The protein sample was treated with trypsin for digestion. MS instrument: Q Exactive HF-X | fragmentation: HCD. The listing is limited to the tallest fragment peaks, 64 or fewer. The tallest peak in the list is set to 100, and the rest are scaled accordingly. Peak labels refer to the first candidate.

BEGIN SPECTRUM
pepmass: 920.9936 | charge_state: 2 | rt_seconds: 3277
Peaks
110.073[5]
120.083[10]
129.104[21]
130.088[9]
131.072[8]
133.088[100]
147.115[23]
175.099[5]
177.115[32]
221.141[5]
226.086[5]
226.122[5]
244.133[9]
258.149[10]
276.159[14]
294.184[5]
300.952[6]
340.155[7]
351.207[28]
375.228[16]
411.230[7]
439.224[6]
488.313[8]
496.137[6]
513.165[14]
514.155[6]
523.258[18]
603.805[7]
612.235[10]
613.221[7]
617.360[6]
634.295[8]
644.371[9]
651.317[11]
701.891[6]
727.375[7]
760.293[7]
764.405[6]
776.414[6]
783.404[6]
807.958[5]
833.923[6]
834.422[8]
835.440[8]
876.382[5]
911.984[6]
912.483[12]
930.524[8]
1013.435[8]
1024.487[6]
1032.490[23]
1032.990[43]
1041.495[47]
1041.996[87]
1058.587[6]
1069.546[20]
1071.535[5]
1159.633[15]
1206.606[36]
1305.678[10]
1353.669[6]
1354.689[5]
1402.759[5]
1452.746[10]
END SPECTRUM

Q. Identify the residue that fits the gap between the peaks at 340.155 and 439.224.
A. Gap: 99.069 | Match: valine (V) | Residue mass: 99.068

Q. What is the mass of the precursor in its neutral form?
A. In daltons, 1839.973, from (m/z − 1.00728) × 2.

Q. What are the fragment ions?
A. [(129.104, "y1-18"), (130.088, "y1-17"), (147.115, "y1"), (258.149, "y2-18"), (276.159, "y2"), (340.155, "b3"), (375.228, "y3"), (411.230, "a4"), (439.224, "b4"), (488.313, "y4"), (603.805, "b11-18^2"), (617.360, "y5"), (644.371, "y11^2"), (783.404, "b7"), (807.958, "y14^2"), (911.984, "precursor-18^2"), (912.483, "precursor-17^2"), (930.524, "y8"), (1058.587, "y9"), (1159.633, "y10"), (1206.606, "b11-18"), (1353.669, "b12"), (1402.759, "y12")]

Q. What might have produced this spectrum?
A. (pyro)-QDLVDKTQAEIEIVEK 99%

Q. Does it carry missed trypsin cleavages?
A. 1 left uncut: after K6.

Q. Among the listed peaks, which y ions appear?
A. y1, y2, y3, y4, y5, y8, y9, y10, y11, y12 and y14.

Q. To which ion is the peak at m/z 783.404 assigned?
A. At m/z 783.404: b7, corresponding to the first 7 residues (QDLVDKT), charge 1+.